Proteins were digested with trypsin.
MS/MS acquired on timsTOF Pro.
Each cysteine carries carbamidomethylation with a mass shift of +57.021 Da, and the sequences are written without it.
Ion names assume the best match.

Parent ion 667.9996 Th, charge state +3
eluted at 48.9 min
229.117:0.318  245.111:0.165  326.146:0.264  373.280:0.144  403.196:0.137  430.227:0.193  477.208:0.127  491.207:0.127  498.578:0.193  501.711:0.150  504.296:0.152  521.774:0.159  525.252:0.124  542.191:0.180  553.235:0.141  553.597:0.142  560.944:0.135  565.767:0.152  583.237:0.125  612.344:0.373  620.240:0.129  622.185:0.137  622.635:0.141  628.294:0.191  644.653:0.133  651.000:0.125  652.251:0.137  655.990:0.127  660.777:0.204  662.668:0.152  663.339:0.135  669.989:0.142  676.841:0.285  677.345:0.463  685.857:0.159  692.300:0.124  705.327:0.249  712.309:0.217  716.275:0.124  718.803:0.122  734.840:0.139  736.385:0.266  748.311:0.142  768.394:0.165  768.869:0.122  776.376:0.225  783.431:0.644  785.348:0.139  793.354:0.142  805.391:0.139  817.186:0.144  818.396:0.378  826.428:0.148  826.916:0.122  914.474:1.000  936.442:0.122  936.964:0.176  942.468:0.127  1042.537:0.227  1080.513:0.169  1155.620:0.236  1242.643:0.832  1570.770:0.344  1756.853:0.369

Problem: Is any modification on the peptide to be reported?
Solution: No.

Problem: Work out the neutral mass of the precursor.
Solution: (m/z − 1.00728) × 3 = 2000.977 Da.

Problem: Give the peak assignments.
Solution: y3 +LLK at 373.280; y7 at 783.431; y8 +M at 914.474; y9 +Q at 1042.537; y9^2 at 521.774; y10 +L at 1155.620; y11 +S at 1242.643; y12^2 +Q at 685.857; y13^2 +T at 736.385; b2 +LD at 229.117; y12-H2O^2 at 676.841; y12-NH3^2 at 677.345; y16-NH3 at 1756.853; y17-NH3^2 at 936.442; b9-H2O at 942.468; internal TQSL at 430.227

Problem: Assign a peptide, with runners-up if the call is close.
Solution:
1. LDSTNTQSLQMDHASLLK, very strong

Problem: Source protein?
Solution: Nucleobindin-1 (A0A8C7PXM1, Oncorhynchus mykiss), residues 117 to 134; number of other genes with the same peptide: 10.